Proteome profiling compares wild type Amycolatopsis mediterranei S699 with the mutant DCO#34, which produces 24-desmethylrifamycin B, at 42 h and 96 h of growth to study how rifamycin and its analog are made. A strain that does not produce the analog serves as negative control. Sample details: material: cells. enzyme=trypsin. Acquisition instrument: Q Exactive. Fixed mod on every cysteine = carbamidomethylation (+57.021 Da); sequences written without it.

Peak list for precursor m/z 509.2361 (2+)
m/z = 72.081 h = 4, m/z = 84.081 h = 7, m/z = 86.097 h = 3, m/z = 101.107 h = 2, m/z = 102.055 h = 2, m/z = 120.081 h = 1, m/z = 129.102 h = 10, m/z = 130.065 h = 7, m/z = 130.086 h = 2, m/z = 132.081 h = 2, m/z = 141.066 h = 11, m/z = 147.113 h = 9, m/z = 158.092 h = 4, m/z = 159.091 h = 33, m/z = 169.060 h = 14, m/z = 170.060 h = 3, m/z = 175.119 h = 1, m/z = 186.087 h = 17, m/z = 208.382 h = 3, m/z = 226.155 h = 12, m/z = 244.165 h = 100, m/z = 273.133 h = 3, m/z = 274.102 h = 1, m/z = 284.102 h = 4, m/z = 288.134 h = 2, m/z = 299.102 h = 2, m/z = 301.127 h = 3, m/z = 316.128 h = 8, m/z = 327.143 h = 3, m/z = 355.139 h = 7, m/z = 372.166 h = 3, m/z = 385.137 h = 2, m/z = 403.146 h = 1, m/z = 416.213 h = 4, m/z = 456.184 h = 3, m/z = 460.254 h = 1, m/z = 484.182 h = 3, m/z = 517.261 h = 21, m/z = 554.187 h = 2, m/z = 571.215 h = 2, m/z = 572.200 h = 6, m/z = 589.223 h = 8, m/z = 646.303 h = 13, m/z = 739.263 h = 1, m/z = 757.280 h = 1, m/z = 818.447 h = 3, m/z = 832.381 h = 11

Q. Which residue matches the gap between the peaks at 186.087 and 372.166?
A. The observed gap, 186.079, agrees with the residue mass of tryptophan (W), 186.079.

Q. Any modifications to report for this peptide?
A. The answer is no.

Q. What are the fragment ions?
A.
mz,ion
147.113,y1 +K
244.165,y2 +P
416.213,y4 +GD
517.261,y5 +T
646.303,y6 +E
832.381,y7 +W
186.087,b2 +AN
372.166,b3 +W
129.102,y1-H2O
130.086,y1-NH3
226.155,y2-H2O
169.060,b2-NH3
355.139,b3-NH3
484.182,b4-NH3
757.280,b7-NH3
158.092,a2
273.133,int. NW-CO
274.102,int. TGD
288.134,int. WE-CO
301.127,int. NW
316.128,int. WE
403.146,int. ETGD
84.081,immonium K-NH3
101.107,immonium K
102.055,immonium E
159.091,immonium W

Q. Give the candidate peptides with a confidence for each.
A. ANWETGDPK, 99%

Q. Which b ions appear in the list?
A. b2 and b3.

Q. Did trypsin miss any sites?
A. No.

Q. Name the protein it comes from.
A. ATP synthase subunit alpha (atpA, A0A9R0P570), residues 191 to 199.

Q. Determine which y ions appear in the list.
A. y1, y2, y4, y5, y6 and y7.